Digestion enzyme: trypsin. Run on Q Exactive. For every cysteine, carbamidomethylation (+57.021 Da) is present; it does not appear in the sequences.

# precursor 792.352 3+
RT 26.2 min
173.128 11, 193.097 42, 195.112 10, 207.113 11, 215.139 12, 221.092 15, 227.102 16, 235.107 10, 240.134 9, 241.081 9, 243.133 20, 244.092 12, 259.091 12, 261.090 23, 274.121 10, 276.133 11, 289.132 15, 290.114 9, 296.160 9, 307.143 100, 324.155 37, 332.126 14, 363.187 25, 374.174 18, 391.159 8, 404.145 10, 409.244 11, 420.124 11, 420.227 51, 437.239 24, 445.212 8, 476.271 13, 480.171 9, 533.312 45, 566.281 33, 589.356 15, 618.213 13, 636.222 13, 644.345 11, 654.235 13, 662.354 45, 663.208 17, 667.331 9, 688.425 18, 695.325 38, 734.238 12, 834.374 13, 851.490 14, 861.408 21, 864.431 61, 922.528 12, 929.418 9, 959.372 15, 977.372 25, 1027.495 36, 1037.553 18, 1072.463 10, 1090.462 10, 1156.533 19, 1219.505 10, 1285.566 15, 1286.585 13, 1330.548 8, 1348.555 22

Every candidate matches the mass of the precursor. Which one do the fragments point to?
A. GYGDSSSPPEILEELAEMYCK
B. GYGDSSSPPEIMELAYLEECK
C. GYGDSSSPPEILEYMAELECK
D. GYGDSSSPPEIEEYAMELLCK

D fits best. Matched b and y ions per candidate: 8 for A, 8 for B, 8 for C and 16 for D.

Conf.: very high
Identified fragments: 193.097 a2, 195.112 int PP, 207.113 int YA-CO, 215.139 int EI-CO, 221.092 b2, 227.102 int PE, 235.107 int YA, 241.081 int EE-H2O, 243.133 int EI, 259.091 int EE, 261.090 int ME, 274.121 int LC, 289.132 y2-H2O, 290.114 y2-NH3, 307.143 y2, 324.155 int PPE, 332.126 int AME, 374.174 int MEL, 420.227 y3, 437.239 int PPEI, 445.212 int AMEL, 480.171 b5, 533.312 y4, 566.281 int PPEIE, 636.222 b7-H2O, 644.345 y5-H2O, 654.235 b7, 662.354 y5, 695.325 int PPEIEE, 861.408 y14^2, 864.431 y7, 959.372 b10-H2O, 977.372 b10, 1027.495 y8, 1072.463 b11-H2O, 1090.462 b11, 1156.533 y9, 1219.505 b12, 1285.566 y10, 1330.548 b13-H2O, 1348.555 b13